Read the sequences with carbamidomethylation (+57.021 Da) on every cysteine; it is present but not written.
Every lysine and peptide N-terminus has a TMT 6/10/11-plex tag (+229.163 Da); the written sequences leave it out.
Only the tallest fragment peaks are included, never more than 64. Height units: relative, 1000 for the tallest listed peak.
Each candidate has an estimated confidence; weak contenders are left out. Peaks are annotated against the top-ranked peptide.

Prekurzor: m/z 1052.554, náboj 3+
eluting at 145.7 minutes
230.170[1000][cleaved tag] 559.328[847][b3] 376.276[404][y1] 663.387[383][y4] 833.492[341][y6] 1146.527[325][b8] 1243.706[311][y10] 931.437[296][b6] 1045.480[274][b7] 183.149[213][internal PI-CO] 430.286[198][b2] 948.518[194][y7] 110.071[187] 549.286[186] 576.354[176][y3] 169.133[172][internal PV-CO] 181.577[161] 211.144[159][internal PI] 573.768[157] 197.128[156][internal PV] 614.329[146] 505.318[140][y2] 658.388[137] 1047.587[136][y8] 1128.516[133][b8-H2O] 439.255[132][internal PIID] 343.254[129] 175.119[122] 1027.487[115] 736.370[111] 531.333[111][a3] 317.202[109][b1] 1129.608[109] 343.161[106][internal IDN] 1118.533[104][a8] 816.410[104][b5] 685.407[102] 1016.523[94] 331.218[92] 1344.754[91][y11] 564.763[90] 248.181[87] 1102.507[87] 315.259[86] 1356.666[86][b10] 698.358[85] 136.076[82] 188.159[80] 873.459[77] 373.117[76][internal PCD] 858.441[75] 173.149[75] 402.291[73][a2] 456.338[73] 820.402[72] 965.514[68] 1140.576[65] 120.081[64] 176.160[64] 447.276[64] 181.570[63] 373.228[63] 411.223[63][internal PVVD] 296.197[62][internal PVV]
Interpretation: SLEPCDNTPIIDNITPVVDGISAEK
Estimated probability: 99%
Calculated mass: 3154.6473 Da; Intensity explained: 68%; Order not shown by the fragments: P4-C5, P9-I10, I11-I14, P16-V17, G20-I21

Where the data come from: The sample analysed here came from Mus musculus. Conditions of this sample: strain: C57BL/6J background; material: hippocampus; time: postnatal day 20; extract: total proteome (phospho-enrichment flow-through), high-pH reversed-phase fraction; tmt mix: 5 control and 5 Ndr1/2 double knockout hippocampi; fraction: high-pH fraction 4. Digestion enzyme: trypsin. Note that the data were acquired on Orbitrap Eclipse with HCD fragmentation.